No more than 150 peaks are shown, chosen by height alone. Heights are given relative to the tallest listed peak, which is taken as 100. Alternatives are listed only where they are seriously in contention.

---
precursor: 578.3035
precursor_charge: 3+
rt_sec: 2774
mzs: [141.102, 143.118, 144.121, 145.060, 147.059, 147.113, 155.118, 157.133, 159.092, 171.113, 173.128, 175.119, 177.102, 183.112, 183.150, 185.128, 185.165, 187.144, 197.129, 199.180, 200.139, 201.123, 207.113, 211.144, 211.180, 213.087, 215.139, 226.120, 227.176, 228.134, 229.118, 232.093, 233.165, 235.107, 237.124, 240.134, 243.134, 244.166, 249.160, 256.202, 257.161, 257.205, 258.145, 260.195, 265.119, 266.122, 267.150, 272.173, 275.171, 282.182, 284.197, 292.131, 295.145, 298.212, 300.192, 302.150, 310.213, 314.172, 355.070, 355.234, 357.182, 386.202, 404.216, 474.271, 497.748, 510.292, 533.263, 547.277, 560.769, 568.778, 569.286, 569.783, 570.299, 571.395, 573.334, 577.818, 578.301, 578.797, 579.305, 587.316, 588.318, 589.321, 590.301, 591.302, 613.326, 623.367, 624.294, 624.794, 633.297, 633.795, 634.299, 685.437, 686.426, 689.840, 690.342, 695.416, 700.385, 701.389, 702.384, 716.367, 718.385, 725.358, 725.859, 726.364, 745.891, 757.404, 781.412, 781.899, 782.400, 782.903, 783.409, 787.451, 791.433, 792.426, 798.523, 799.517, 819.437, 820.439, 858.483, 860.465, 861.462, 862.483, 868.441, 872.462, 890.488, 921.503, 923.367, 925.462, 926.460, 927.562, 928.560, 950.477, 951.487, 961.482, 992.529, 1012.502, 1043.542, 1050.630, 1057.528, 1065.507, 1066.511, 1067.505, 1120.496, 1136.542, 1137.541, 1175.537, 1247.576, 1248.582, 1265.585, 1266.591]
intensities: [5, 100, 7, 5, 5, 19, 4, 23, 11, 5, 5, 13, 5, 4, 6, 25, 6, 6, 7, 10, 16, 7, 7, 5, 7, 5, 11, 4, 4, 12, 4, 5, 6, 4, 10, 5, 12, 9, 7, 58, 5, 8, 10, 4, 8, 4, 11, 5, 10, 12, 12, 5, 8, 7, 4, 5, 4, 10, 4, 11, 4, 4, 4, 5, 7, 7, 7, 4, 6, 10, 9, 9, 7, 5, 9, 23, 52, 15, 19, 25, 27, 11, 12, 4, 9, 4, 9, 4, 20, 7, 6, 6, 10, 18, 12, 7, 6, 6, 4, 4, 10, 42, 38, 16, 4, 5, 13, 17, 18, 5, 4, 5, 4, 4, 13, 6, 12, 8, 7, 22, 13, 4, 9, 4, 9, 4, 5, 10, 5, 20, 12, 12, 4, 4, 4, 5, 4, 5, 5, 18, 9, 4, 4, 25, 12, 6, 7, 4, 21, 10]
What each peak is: y1 (147.113), y2 (275.171), y3 (404.216), y5 (718.385), y6 (819.437), y7 (950.477), y8 (1065.507), y9 (1136.542), y9++ (568.778), y10 (1265.585), y10++ (633.297), y11++ (689.840), y12++ (725.358), y13++ (781.899), b1 (171.113), b2 (284.197), b3 (355.234), y2-H2O (257.161), y2-NH3 (258.145), y3-H2O (386.202), y5-H2O (700.385), y10-H2O (1247.576), y10-H2O++ (624.294), a1 (143.118), a2 (256.202), precursor+++ (578.301), internal LA-CO (157.133), internal LA (185.128), internal LE-CO (215.139), internal LE (243.134), internal LAL (298.212), internal ALE (314.172), immonium W (159.092), a1 isotope (144.121), a2 isotope (257.205), y10-H2O++ isotope (624.794), y10++ isotope (633.795), y10++ 2nd isotope (634.299), y11++ isotope (690.342), y12++ isotope (725.859), y12++ 2nd isotope (726.364), y13++ isotope (782.400), y13++ 2nd isotope (782.903), y13++ 3rd isotope (783.409), y6 isotope (820.439), y7 isotope (951.487), y8 isotope (1066.511), y8 2nd isotope (1067.505), y9 isotope (1137.541), y10-H2O isotope (1248.582), y10 isotope (1266.591)
Match: (cam)-ILALEADMTKWEQK
ID confidence: 0.85
Modifications: carbamidomethylation on the N-terminus; Mass error: +1.2 ppm; Cleavages seen: 12 of 13; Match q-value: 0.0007; Neutral mass: 1731.889 Da

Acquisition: Biological source: Homo sapiens. Sample details: strain: HEK-293T; material: cells; genotype: Flag-CDK4 overexpression; treatment: anti-Flag immunoprecipitation; time: 48 h after transfection; extract: Flag M2-agarose pull-down, SDS-PAGE. Protease for the digest: trypsin. For these measurements the instrument was Orbitrap Fusion Lumos and fragmentation was done by HCD.